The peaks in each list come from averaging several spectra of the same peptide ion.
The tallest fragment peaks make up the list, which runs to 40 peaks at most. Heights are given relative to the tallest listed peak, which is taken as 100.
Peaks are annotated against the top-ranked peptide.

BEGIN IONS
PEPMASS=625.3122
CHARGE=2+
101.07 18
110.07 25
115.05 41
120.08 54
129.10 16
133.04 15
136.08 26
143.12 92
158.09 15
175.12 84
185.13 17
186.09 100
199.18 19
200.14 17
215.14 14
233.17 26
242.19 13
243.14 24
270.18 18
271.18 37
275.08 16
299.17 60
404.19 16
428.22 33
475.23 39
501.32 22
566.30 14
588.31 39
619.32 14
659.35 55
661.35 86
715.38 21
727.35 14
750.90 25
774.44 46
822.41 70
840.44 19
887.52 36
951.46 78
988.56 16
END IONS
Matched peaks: 175.12: y1 +R, 404.19: y3 +ND, 475.23: y4 +A, 588.31: y5 +I, 659.35: y6 +A, 822.41: y7 +Y, 951.46: y8 +E, 115.05: b1 +[Carbamyl]-A, 186.09: b2 +A, 299.17: b3 +I, 428.22: b4 +E, 158.09: a2, 271.18: a3, 185.13: internal AI, 215.14: internal IE-CO, 243.14: internal IE, 136.08: imm Y
Proposed sequence: [Carbamyl]-AAIEYAIANDR, 0.99
PTMs: carbamylation on the N-terminus
Chemical formula: C53H84N16O19
Monoisotopic mass: 1248.6099 Da
Matched intensity: 54%
Backbone bonds with an ion: 9 of 10

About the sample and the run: Sampled organism(s): Escherichia coli. The fragmentation method was HCD.